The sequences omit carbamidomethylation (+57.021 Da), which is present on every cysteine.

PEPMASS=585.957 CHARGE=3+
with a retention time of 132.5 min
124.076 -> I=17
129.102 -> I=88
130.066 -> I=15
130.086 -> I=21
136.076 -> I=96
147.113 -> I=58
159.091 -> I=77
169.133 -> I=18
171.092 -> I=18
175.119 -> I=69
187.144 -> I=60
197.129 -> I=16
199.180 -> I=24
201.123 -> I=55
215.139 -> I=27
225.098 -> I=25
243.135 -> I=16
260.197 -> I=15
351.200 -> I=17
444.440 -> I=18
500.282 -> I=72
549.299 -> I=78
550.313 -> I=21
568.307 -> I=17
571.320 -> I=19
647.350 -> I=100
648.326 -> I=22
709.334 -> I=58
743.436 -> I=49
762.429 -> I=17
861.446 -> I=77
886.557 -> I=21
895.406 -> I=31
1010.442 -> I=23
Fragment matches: y1-H2O = 129.102; y1-NH3 = 130.086; y1 = 147.113; W immonium = 159.091; internal TI-CO = 187.144; internal TI-H2O = 197.129; internal TI = 215.139; internal IQ[+0.9840] = 243.135; y3 = 351.200; b4 = 500.282; y5 = 549.299; b5 = 647.350; y6 = 709.334; b7 = 861.446; y7 = 895.406; y8 = 1010.442
Leading candidate: RTIQ[+0.9840]FVDWCPTGFK - fairly high
Mods: deamidation on Q4; Molecular formula: C81H118N20O22S; Calculated monoisotopic mass: 1754.8450 Da; Share of listed intensity explained: 60%; Bond coverage: 8 of 13; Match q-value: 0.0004

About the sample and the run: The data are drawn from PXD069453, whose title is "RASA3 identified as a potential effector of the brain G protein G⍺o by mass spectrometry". The sample was obtained from Mus musculus. Conditions of this sample: material: whole brain lysate immunoprecipitate; treatment: anti-Gαo IP, GDP; dose: 100 µM nucleotide; extract: gel plug in-gel tryptic digest. Enzyme: trypsin. Acquisition was done on Q Exactive Plus.